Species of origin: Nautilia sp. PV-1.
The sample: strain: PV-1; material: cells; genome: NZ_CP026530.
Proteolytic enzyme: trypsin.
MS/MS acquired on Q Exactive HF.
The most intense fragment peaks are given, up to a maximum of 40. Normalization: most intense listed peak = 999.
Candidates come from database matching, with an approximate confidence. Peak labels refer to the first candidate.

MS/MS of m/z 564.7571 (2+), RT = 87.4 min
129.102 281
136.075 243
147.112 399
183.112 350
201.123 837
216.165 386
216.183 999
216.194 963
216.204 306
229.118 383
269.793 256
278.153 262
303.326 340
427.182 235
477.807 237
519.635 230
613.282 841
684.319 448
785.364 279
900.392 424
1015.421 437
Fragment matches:
ion	m/z
y1+	147.112
y2+	278.153
y5+	613.282
y6+	684.319
y7+	785.364
y8+	900.392
y9+	1015.421
b2+	229.118
y1-H2O+	129.102
b4-H2O+	427.182
a2+	201.123
Ranking:
* LDDTAGFMMK [secure]
PTMs: none | Formula: C48H77N11O16S2 | Calculated monoisotopic mass: 1127.4991 Da | Precursor error: +0.5 ppm | Share of listed intensity explained: 53% | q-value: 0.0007 | Protein: ATP-citrate synthase (ATP-citrate (Pro-S-)-lyase) (NAMH_0713, B9L916) | Location: 234-243 | Neutral mass: 1127.500 Da | Residues the ladder does not order: G6-M8